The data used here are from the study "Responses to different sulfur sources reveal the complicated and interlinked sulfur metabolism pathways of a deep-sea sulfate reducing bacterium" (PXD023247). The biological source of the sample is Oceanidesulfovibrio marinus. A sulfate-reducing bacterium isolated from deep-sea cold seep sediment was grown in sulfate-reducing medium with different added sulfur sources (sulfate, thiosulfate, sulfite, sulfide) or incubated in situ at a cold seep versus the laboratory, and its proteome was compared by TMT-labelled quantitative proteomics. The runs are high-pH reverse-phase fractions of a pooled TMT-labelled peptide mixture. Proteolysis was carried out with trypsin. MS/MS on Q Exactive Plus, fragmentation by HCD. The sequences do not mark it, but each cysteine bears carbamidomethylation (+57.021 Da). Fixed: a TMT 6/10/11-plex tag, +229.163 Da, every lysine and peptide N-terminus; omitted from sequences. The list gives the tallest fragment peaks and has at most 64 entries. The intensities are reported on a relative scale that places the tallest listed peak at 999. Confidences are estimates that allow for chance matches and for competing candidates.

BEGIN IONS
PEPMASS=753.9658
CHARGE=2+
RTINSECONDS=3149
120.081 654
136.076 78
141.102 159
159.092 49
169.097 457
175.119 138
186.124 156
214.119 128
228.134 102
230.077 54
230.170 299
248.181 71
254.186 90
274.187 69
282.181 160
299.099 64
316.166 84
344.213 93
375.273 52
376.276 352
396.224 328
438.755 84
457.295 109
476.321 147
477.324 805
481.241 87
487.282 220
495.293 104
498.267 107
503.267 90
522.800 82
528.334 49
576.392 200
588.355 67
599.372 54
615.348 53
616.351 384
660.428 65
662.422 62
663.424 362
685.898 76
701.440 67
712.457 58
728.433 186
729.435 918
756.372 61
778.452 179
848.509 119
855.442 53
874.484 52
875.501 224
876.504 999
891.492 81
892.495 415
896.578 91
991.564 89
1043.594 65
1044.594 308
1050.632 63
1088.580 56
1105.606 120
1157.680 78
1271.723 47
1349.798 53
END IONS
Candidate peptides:
1. NIAALLALPPER: 0.90
Modified residues: only the fixed ones | Theoretical neutral mass: 1505.9133 Da | Error: +2.5 ppm | Matched intensity: 12% | Bond coverage: 8 of 11 | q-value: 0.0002 | Observed mass: 1505.917 Da | Residues the ladder does not order: L6-A7, P9-E11
Interpreted peaks: tag ion 230.170, y7-NH3 778.452, y1 175.119, b2 457.295, y4 498.267, b1 344.213, b7 896.578, y4-NH3 481.241, y10 1050.632, b5 712.457, b4 599.372, b3 528.334
Probable second peptide in the scan: EGSLLFPAINVNDSVTK, charge 3, m/z 754.76; its peaks: y1 376.276, y2 477.324, b3 503.267, y3 576.392, b4 616.351, y4 663.424, b5 729.435, b6 876.504, y6 892.495, y7 991.564, b8 1044.594, y8 1105.606, b9 1157.680, b10 1271.723